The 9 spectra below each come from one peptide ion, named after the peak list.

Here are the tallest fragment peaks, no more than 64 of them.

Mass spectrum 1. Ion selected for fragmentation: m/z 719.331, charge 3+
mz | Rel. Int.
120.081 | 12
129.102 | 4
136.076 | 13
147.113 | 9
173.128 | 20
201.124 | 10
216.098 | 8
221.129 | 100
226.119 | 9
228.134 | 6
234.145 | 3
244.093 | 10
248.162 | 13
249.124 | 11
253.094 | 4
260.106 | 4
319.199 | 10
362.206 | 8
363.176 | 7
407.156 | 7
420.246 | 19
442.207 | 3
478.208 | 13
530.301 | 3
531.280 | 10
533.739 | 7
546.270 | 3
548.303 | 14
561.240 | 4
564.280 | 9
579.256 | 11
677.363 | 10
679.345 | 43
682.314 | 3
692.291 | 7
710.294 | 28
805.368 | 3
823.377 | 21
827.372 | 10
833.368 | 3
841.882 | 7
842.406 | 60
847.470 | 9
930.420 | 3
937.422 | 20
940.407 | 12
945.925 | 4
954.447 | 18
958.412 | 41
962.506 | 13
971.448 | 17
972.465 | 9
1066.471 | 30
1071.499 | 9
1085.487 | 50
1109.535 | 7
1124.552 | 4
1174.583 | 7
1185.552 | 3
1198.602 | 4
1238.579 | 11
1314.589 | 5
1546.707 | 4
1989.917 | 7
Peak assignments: 147.113 -> y1 +K, 248.162 -> y2 +T, 319.199 -> y3 +A, 420.246 -> y4 +T, 548.303 -> y5 +Q, 679.345 -> y6 +M, 842.406 -> y7 +Y, 971.448 -> y8 +E, 1085.487 -> y9 +N, 841.882 -> y14 2+, 954.447 -> y16 2+ +PQ, 249.124 -> b2 +TF, 827.372 -> b7, 958.412 -> b8 +M, 1071.499 -> b9 +I, 1185.552 -> b10 +N, 1314.589 -> b11 +E, 129.102 -> y1-H2O, 530.301 -> y5-H2O, 531.280 -> y5-NH3, 833.368 -> y14-NH3 2+, 940.407 -> b8-H2O, 945.925 -> b16-H2O 2+, 221.129 -> a2, 930.420 -> a8, 216.098 -> int(NE-CO), 226.119 -> int(PQ), 228.134 -> int(IN), 244.093 -> int(NE), 253.094 -> int(HD), 260.106 -> int(MQ), 407.156 -> int(NEY), 478.208 -> int(PQHD), 579.256 -> int(PQHDT), 710.294 -> int(PQHDTM), 120.081 -> imm(F), 136.076 -> imm(Y)
Interpretation: TFPQHDTMINEYMQTATK
ID confidence: near certain

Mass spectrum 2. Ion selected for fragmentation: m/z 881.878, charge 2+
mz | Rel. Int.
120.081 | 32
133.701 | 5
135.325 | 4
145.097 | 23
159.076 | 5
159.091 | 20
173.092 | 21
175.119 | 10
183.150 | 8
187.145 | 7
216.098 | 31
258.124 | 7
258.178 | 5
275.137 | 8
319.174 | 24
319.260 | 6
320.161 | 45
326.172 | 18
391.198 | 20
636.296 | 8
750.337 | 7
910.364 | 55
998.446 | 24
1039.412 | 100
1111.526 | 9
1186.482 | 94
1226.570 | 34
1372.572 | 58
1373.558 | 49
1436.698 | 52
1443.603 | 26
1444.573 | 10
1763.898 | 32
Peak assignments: 175.119 -> y1 +R, 319.174 -> y3 +GS, 636.296 -> y6 +TSE, 750.337 -> y7 +N, 910.364 -> y8 +C[Carbamidomethyl], 1039.412 -> y9 +E, 1186.482 -> y10 +F, 1372.572 -> y11 +W, 1443.603 -> y12 +A, 173.092 -> b2 +TA, 320.161 -> b3 +F, 391.198 -> b4 +A, 1444.573 -> b12, 145.097 -> a2, 216.098 -> int(NT), 258.124 -> int(AW), 120.081 -> imm(F), 159.091 -> imm(W)
Interpretation: TAFAWFEC[Carbamidomethyl]NTSEGSR
ID confidence: near certain

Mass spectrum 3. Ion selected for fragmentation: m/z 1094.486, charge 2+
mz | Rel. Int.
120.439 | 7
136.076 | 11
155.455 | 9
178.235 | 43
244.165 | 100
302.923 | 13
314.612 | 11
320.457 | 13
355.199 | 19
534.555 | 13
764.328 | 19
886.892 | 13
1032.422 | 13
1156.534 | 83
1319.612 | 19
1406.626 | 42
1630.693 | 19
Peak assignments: 244.165 -> y2 +PK, 1156.534 -> y9, 1319.612 -> y10 +Y, 1406.626 -> y11 +S, 1630.693 -> y13 +SH, 886.892 -> y15 2+ +AA, 1032.422 -> b10, 355.199 -> y3-H2O, 764.328 -> b8-H2O, 136.076 -> imm(Y)
Interpretation: ESAQAASHSYPSWYYSEPK
ID confidence: very likely

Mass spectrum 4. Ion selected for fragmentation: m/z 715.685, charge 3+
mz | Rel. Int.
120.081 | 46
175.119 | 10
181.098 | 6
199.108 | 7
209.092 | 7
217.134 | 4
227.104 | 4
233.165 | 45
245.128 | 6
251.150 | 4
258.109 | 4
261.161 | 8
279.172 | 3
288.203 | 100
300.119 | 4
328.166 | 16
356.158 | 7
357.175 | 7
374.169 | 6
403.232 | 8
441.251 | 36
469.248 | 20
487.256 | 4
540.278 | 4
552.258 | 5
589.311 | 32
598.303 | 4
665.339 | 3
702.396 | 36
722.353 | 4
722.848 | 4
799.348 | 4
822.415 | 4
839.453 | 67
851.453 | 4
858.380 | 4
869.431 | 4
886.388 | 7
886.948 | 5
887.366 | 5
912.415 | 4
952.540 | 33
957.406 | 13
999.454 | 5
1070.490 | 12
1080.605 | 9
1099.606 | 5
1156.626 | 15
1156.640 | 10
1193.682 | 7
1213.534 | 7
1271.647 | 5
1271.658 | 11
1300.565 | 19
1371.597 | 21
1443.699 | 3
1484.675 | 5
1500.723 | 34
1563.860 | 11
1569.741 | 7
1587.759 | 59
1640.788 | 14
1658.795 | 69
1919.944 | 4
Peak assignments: 175.119 -> y1 +R, 288.203 -> y2 +L, 403.232 -> y3 +D, 589.311 -> y4 +W, 702.396 -> y5 +I, 839.453 -> y6 +H, 952.540 -> y7 +L, 1099.606 -> y8 +F, 1156.626 -> y9 +G, 1271.658 -> y10 +D, 1443.699 -> y12 +GD, 722.353 -> y12 2+, 1500.723 -> y13 +G, 1587.759 -> y14 +S, 1658.795 -> y15 +A, 227.104 -> b2 +EP, 374.169 -> b3 +F, 487.256 -> b4 +I, 1569.741 -> y14-H2O, 1640.788 -> y15-H2O, 209.092 -> b2-H2O, 356.158 -> b3-H2O, 469.248 -> b4-H2O, 540.278 -> b5-H2O, 199.108 -> a2, 217.134 -> int(PF-CO), 233.165 -> int(FI-CO), 245.128 -> int(PF), 251.150 -> int(LH), 261.161 -> int(FI), 552.258 -> int(HIWD), 120.081 -> imm(F), 722.848 -> y12 2+ iso1
Interpretation: EPFIASGGDDGFLHIWDLR
ID confidence: near certain

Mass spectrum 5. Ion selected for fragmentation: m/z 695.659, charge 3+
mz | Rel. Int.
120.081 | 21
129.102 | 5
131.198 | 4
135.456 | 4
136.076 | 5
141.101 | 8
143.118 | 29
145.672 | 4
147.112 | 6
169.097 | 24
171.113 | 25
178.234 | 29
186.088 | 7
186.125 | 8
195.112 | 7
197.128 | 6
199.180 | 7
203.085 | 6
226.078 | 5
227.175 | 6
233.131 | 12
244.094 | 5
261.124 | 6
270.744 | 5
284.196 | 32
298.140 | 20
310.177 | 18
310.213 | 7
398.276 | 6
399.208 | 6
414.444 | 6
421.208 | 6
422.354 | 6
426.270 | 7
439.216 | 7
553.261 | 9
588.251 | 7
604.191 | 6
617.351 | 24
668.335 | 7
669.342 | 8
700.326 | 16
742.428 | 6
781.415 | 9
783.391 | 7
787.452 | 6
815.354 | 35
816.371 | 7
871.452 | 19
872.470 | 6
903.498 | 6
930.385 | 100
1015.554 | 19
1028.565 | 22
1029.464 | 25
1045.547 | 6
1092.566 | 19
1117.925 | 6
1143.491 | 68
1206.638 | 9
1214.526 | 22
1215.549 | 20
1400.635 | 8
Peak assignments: 147.112 -> y1 +K, 310.177 -> y2 +Y, 439.216 -> y3 +E, 553.261 -> y4 +N, 700.326 -> y5 +F, 815.354 -> y6 +D, 930.385 -> y7 +D, 1029.464 -> y8 +V, 1143.491 -> y9 +N, 1214.526 -> y10 +A, 171.113 -> b2 +GL, 284.196 -> b3 +L, 426.270 -> b5 +AA, 129.102 -> y1-H2O, 421.208 -> y3-H2O, 668.335 -> b7-H2O, 143.118 -> a2, 398.276 -> a5, 186.088 -> int(NA), 199.180 -> int(LL-CO), 203.085 -> int(AM), 227.175 -> int(LL), 244.094 -> int(EN), 120.081 -> imm(F), 136.076 -> imm(Y)
Interpretation: GLLAAMENAANVDDFNEYK
ID confidence: near certain

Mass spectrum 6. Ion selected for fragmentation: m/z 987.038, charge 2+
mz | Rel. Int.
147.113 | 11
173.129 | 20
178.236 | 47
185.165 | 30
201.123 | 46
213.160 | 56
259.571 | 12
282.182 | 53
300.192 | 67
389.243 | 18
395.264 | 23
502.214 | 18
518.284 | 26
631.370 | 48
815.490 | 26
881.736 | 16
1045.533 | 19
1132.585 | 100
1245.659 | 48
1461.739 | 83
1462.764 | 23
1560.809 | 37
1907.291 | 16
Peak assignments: 147.113 -> y1 +K, 389.243 -> y3 +IE, 518.284 -> y4 +E, 631.370 -> y5 +L, 815.490 -> y7 +AL, 1045.533 -> y9 +DD, 1132.585 -> y10 +S, 1245.659 -> y11 +L, 1461.739 -> y13 +DT, 1560.809 -> y14 +V, 213.160 -> b2 +VI, 300.192 -> b3 +S, 282.182 -> b3-H2O, 395.264 -> b4-H2O, 185.165 -> a2, 173.129 -> int(IS-CO), 201.123 -> int(IS)
Interpretation: VISLVDTLSDDALLEIEK
ID confidence: near certain

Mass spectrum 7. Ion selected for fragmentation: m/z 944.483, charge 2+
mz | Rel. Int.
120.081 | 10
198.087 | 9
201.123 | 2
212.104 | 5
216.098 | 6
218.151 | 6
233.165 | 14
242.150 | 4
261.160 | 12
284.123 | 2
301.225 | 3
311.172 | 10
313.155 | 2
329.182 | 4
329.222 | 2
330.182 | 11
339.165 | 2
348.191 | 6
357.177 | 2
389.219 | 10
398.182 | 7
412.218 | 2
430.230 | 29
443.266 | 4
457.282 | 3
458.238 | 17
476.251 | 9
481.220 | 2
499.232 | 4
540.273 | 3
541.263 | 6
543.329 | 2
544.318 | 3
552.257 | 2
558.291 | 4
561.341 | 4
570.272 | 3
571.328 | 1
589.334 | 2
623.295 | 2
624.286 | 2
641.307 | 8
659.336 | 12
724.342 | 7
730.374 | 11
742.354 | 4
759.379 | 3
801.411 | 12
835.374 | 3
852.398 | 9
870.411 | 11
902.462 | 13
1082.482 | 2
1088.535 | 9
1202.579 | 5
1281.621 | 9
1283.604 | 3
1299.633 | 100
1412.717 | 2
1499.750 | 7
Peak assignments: 218.151 -> y2 +AK, 430.230 -> y4 +PD, 558.291 -> y5 +Q, 659.336 -> y6 +T, 730.374 -> y7 +A, 801.411 -> y8 +A, 902.462 -> y9 +T, 1088.535 -> y10 +W, 1202.579 -> y11 +N, 1299.633 -> y12 +P, 1412.717 -> y13 +L, 1499.750 -> y14 +S, 261.160 -> b2 +FL, 389.219 -> b3 +Q, 476.251 -> b4 +S, 589.334 -> b5 +L, 201.123 -> y2-NH3, 412.218 -> y4-H2O, 540.273 -> y5-H2O, 541.263 -> y5-NH3, 1281.621 -> y12-H2O, 458.238 -> b4-H2O, 571.328 -> b5-H2O, 233.165 -> a2, 561.341 -> a5, 198.087 -> int(QS-H2O), 212.104 -> int(PN), 216.098 -> int(QS), 242.150 -> int(LQ), 284.123 -> int(PDA), 311.172 -> int(LQS-H2O), 329.182 -> int(LQS), 398.182 -> int(PNW), 499.232 -> int(PNWT), 570.272 -> int(PNWTA), 641.307 -> int(PNWTAA), 120.081 -> imm(F)
Interpretation: FLQSLPNWTAATQPDAK
ID confidence: near certain

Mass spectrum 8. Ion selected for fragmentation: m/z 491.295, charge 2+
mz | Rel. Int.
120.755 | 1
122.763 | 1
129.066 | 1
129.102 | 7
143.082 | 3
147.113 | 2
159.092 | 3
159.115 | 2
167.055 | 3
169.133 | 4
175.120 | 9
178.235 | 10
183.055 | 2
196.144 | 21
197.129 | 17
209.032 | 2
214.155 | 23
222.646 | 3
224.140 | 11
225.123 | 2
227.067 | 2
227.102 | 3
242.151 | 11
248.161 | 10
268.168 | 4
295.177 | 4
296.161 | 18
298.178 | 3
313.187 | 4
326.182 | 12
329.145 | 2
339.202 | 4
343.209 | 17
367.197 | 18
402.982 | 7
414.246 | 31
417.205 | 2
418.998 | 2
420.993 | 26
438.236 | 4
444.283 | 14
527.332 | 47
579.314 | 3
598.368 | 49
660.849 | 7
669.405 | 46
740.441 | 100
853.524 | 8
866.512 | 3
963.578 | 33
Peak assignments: 175.120 -> y1 +R, 343.209 -> y3 +PA, 414.246 -> y4 +A, 527.332 -> y5 +L, 598.368 -> y6 +A, 669.405 -> y7 +A, 740.441 -> y8 +A, 853.524 -> y9 +L, 242.151 -> b2 +QL, 313.187 -> b3 +A, 326.182 -> y3-NH3, 224.140 -> b2-H2O, 225.123 -> b2-NH3, 295.177 -> b3-H2O, 296.161 -> b3-NH3, 367.197 -> b4-NH3, 438.236 -> b5-NH3, 214.155 -> a2, 143.082 -> int(AA)
Interpretation: QLAAALAPAR
ID confidence: near certain

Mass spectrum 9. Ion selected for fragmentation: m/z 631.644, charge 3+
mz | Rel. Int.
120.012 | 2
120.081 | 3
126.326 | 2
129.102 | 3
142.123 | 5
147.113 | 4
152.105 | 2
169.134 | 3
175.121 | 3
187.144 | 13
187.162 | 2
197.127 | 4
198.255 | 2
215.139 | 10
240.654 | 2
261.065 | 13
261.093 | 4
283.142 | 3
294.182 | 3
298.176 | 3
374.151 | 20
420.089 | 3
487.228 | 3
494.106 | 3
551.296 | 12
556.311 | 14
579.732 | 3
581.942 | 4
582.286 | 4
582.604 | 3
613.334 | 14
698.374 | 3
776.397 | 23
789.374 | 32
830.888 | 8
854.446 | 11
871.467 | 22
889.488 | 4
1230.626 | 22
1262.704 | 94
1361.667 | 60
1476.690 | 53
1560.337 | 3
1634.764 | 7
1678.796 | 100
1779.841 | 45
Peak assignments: 175.121 -> y1 +R, 871.467 -> y7, 551.296 -> y9 2+ +MV, 1230.626 -> y10 +E, 1361.667 -> y11 +M, 1476.690 -> y12 +D, 789.374 -> y13 2+ +T, 1678.796 -> y14 +T, 1779.841 -> y15 +T, 215.139 -> b2 +LT, 854.446 -> y7-NH3, 830.888 -> y14-H2O 2+, 197.127 -> b2-H2O, 298.176 -> b3-H2O, 187.144 -> a2, 261.093 -> int(ME), 487.228 -> int(ENSR)
Interpretation: LTTTDMEMVPLENSRR
ID confidence: near certain

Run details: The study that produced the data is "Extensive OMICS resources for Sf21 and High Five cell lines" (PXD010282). The study's record names Spodoptera frugiperda and Trichoplusia ni. The peptides result from digestion with trypsin. Fragment peaks have been charge-reduced to 1+ wherever their charge could be determined.